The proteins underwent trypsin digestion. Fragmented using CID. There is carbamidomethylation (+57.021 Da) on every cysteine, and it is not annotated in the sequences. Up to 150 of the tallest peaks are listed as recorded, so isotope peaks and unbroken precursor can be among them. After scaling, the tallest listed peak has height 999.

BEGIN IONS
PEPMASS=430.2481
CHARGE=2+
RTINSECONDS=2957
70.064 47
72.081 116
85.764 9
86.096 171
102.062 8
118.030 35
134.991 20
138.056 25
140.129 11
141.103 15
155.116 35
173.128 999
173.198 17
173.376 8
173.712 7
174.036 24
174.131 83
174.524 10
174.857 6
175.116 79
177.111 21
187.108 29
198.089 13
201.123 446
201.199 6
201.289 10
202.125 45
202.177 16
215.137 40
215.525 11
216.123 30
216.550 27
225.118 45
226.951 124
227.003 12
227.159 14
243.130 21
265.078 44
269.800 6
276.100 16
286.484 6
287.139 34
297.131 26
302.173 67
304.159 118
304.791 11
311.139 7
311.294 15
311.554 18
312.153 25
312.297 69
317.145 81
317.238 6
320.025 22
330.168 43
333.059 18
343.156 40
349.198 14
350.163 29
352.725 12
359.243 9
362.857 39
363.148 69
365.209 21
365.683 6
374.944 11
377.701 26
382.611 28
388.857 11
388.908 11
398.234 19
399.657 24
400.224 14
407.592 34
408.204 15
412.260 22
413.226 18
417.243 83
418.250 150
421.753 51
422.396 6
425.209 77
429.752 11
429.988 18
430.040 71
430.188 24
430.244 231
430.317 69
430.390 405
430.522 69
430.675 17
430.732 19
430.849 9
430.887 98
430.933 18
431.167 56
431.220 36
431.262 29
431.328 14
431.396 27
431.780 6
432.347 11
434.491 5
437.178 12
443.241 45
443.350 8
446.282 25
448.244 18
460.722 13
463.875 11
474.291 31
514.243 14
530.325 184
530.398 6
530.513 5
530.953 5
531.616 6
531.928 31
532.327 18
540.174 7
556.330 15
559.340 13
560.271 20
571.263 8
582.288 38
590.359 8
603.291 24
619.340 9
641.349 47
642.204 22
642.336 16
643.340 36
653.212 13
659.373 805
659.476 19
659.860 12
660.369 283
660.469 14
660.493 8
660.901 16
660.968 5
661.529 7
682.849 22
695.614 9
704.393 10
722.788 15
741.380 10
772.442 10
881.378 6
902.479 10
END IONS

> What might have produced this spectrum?
SIELLER (secure)

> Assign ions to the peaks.
173.128: a2, 659.373: y5, 201.123: b2, 430.244: precursor++, 530.325: y4, 86.096: imm(L/I), 304.159: y2, 417.243: y3, 175.116: y1, 302.173: a3, 641.349: y5-H2O, 443.241: b4, 202.125: b2 iso1, 330.168: b3, 287.139: y2-NH3, 312.153: b3-H2O, 642.336: y5-NH3, 556.330: b5, 400.224: y3-NH3, 772.442: y6

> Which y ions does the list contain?
y1, y2, y3, y4, y5 and y6.